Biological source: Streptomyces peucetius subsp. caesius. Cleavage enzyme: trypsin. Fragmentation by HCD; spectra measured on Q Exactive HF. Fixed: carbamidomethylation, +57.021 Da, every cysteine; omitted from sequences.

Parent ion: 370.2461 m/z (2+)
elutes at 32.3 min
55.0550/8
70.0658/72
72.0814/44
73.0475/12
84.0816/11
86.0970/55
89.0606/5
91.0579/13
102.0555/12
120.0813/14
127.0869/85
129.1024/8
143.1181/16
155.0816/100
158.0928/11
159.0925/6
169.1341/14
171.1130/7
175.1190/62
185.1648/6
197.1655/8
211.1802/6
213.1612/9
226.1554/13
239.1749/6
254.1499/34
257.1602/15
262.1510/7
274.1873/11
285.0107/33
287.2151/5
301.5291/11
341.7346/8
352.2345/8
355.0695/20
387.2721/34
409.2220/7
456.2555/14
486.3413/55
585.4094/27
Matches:
#1 GPVVLVR [confident]
PTMs: none | Molecular formula: C34H62N10O8 | Calculated mass: 738.4752 Da | Precursor mass error: +3.3 ppm | Matched intensity: 72% | Cleavages seen: 6 of 6
Identified fragments:
  155.0816 b2
  127.0869 a2
  70.0658 imm P
  175.1190 y1
  486.3413 y4
  86.0970 imm L/I
  72.0814 imm V
  254.1499 b3
  387.2721 y3
  585.4094 y5
  257.1602 y2-NH3
  226.1554 a3
  158.0928 y1-NH3
  274.1873 y2
  213.1612 int. VL
  341.7346 y6²⁺
  185.1648 int. VL-CO